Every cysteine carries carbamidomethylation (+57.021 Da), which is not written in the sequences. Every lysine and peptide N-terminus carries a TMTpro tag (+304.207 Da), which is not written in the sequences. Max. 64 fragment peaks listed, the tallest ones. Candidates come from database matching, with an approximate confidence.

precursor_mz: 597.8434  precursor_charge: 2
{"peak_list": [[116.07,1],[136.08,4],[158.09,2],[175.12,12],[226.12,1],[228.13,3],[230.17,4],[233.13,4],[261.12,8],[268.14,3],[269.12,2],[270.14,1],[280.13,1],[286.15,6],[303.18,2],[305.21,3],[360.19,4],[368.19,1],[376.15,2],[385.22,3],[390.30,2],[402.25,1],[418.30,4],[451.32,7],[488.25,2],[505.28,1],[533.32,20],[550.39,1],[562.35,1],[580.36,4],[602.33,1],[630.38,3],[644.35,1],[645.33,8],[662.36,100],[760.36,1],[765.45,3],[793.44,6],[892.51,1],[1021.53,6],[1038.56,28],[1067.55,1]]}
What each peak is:
y1 +R 175.12
y2 +Q 303.18
y3 +V 402.25
y5 +PY 662.36
b1 +L 418.30
b2 +D 533.32
b3 +P 630.38
b4 +Y 793.44
b5 +V 892.51
y1-17 158.09
y2-17 286.15
y3-17 385.22
y5-17 645.33
y6-17 760.36
a1 390.30
a4 765.45
internal-VQ 228.13
internal-PY-28 233.13
internal-PY 261.12
internal-PYV 360.19
internal-DPY 376.15
internal-PYVQ 488.25
imm(Y) 136.08
whole tag 305.21
Sequence: LDPYVQR
How sure: 0.99
PTMs: only the fixed ones; Precursor error: -0.6 ppm; Backbone bonds with an ion: 6 of 6; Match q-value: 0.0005; From protein: Cytoplasmic dynein 1 heavy chain 1 (Dync1h1, Q9JHU4); Protein's organism: Mus musculus; Observed mass: 1193.672 Da

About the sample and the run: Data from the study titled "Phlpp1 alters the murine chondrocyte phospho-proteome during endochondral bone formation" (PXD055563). The biological source of the sample is Mus musculus. Experimental condition: material: chondrocytes; extract: total protein (unenriched); fraction: 03. The protein sample was treated with trypsin for digestion. The instrument in this experiment was Orbitrap Fusion Lumos.